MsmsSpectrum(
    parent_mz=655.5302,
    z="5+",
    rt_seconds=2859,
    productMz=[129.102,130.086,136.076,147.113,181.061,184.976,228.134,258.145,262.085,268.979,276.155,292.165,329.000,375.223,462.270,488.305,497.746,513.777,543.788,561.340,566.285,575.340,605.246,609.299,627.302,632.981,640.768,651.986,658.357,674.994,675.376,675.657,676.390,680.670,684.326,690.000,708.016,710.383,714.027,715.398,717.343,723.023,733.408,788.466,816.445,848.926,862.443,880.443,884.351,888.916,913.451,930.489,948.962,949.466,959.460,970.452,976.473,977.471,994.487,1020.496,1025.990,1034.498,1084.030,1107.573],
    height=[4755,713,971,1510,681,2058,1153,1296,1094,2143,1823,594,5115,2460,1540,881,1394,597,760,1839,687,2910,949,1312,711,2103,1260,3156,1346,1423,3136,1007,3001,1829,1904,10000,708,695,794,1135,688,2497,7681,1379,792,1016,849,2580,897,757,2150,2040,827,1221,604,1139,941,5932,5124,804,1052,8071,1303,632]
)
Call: KYVAVNLATSHPHYDEAGNVLNM(ox)GTSIVEK (confidence 0.99)
Calculated mass: 3272.6136 Da
Intensity explained: 77%
Protein match: Beta,beta-carotene 15,15'-dioxygenase (BCO1, Q9HAY6)
Protein positions: 162-191
Organism: Homo sapiens
Stretches of unproven order: K1-Y2, V3-A4, A8-D15
Identified fragments:
y1-H2O 129.10
y1-NH3 130.09
Y immonium 136.08
y1 147.11
internal NL 228.13
y2-H2O 258.15
internal NM(ox) 262.09
y2 276.16
b2 292.17
y3 375.22
b4 462.27
y4 488.31
y9++ 497.75
b5 561.34
b15+++ 566.29
y5 575.34
b16+++ 609.30
b17+++ 632.98
b18+++ 651.99
b6-NH3 658.36
b6 675.38
y6 676.39
b19+++ 690.00
y7-H2O 715.40
b20+++ 723.02
y7 733.41
b7 788.47
y8-CH4SO 816.45
b15++ 848.93
y8 880.44
b16++ 913.45
y9-CH4SO 930.49
b17++ 948.96
b17++ M+1 949.47
y9-H2O 976.47
b18++ 977.47
y9 994.49
b19-NH3++ 1025.99
b19++ 1034.50
b20++ 1084.03
y10 1107.57

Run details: Species sampled: Homo sapiens. Proteolysis was carried out with trypsin. Fragmentation was done with HCD.